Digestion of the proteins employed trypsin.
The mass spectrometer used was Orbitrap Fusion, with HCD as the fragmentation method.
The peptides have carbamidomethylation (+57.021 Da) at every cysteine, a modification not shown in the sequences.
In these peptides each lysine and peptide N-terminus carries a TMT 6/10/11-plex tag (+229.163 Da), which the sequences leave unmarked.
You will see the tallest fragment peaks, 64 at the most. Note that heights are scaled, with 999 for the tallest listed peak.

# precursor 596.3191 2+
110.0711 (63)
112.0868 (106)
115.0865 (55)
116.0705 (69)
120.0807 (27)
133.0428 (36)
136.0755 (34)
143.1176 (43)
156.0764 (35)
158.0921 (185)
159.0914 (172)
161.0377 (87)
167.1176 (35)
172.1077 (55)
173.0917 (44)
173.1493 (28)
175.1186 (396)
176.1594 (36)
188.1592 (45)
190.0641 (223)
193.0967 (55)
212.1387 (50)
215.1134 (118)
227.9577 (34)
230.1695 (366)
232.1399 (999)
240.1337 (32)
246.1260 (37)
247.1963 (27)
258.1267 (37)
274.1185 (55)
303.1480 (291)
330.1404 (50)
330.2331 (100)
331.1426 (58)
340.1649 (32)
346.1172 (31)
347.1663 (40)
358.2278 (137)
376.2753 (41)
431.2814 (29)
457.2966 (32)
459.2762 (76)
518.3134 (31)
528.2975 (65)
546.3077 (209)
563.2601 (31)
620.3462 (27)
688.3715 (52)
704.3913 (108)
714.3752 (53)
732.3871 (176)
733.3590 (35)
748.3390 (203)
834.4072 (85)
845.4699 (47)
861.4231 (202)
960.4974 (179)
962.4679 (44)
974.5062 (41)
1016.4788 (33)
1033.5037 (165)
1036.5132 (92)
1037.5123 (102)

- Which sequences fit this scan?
  QTSWLDGR, 0.99

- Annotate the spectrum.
  175.1186  y1 +R
232.1399  y2 +G
347.1663  y3 +D
733.3590  y6 +SWL
834.4072  y7 +T
358.2278  b1 +Q
459.2762  b2 +T
546.3077  b3 +S
732.3871  b4 +W
845.4699  b5 +L
960.4974  b6 +D
158.0921  y1-NH3
215.1134  y2-NH3
330.1404  y3-NH3
528.2975  b3-H2O
714.3752  b4-H2O
330.2331  a1
431.2814  a2
518.3134  a3
704.3913  a4
274.1185  int(SW)
112.0868  Imm-R-NH3
159.0914  Imm-W
230.1695  whole tag

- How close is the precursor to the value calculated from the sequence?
  Taking 596.3196 as the calculated m/z, the error equals -0.9 ppm.

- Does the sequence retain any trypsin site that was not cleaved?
  It has none.

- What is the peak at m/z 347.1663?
  For m/z 347.1663, the assignment is y3: the last 3 residues (DGR), charge 1+.

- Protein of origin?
  Peptidyl-prolyl cis-trans isomerase (Dmel\CG2852, Q9W227), residues 143 to 150 (other genes whose proteins hold it: 1).